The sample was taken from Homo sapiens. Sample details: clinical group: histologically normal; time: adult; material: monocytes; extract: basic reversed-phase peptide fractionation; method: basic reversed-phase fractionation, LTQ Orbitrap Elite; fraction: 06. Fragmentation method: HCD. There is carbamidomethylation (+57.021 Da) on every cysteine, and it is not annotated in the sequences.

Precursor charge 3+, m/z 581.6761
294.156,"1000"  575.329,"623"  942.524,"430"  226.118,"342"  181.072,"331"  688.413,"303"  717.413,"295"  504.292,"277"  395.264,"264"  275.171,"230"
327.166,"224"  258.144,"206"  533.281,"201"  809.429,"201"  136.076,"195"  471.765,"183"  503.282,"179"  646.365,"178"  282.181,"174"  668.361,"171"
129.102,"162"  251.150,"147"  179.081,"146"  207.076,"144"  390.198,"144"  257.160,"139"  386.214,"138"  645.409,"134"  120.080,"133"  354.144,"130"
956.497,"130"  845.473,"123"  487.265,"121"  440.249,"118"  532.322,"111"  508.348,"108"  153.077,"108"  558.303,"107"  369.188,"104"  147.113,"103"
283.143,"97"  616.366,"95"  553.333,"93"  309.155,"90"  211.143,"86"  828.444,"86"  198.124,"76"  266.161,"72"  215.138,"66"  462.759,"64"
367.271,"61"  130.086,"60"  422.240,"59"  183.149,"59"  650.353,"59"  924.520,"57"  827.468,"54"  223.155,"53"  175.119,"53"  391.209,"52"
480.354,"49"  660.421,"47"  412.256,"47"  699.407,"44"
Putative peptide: (carb)-HLPLALLPQTLLDQK - secure, 99%
Molecular formula: C80H135N21O22; Explained intensity: 72%; Bond coverage: 14 of 14
Explained peaks: 129.10 [y1-H2O], 130.09 [y1-NH3], 147.11 [y1], 153.08 [a1], 181.07 [b1], 183.15 [int LP-CO], 198.12 [int PQ-CO], 211.14 [int LP], 215.14 [int TL], 226.12 [int PQ], 257.16 [y2-H2O], 258.14 [y2-NH3], 266.16 [a2], 275.17 [y2], 282.18 [int PLA], 294.16 [b2], 309.16 [int PQT-H2O], 327.17 [int PQT], 390.20 [y3], 391.21 [b3], 395.26 [int LPLA], 440.25 [int LPQT], 462.76 [y8-H2O++], 471.77 [y8++], 503.28 [y4], 504.29 [b4], 508.35 [int PLALL], 553.33 [int PQTLL], 575.33 [b5], 616.37 [y5], 660.42 [a6], 668.36 [int PQTLLD], 688.41 [b6], 699.41 [y6-H2O], 717.41 [y6], 827.47 [y7-H2O], 828.44 [y7-NH3], 845.47 [y7], 924.52 [y8-H2O], 942.52 [y8]